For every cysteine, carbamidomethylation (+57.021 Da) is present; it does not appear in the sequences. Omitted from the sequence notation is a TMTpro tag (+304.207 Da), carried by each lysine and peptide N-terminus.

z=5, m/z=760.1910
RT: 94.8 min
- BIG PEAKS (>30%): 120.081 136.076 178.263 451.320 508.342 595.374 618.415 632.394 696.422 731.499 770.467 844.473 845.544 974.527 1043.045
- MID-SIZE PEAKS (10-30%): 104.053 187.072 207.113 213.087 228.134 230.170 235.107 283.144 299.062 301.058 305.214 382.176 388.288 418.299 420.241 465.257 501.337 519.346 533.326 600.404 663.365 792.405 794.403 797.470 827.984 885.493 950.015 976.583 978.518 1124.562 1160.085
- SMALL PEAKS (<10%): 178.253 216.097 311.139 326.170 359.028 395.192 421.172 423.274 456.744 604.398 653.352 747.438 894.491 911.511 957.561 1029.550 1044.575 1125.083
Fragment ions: 104.053 = M immonium, 120.081 = F immonium, 136.076 = Y immonium, 187.072 = internal-EG, 207.113 = internal-YA-28, 216.097 = internal-NT, 228.134 = internal-LN, 235.107 = internal-YA, 283.144 = internal-FY-28, 305.214 = intact tag, 311.139 = internal-FY, 382.176 = internal-YAF, 418.299 = b1, 421.172 = internal-GEYA, 451.320 = y1, 501.337 = b2-18, 508.342 = y2, 519.346 = b2, 595.374 = y3, 600.404 = b3-18, 618.415 = b3, 663.365 = internal-KDD, 696.422 = y4, 731.499 = b4, 770.467 = b8^2, 792.405 = internal-KDDE, 794.403 = internal-MKDD, 797.470 = y5, 827.984 = b9^2, 845.544 = b5, 885.493 = b10^2, 894.491 = y6-17, 911.511 = y6, 950.015 = b11^2, 976.583 = b6, 978.518 = b12^2, 1043.045 = b13^2
Candidate sequences:
1) LTVLNMMKDDEGEYAFYAGENTTSGK, firm, 99%
Intensity explained: 69%
Cleavages seen: 18 of 25
Organism: Mus musculus

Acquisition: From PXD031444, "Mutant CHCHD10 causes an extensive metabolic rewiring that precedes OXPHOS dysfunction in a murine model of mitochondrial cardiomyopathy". The sample under study is from Mus musculus. The sample: material: heart. Enzymatic digestion was performed using trypsin. The instrument in this experiment was Orbitrap Fusion Lumos; ions were fragmented by HCD.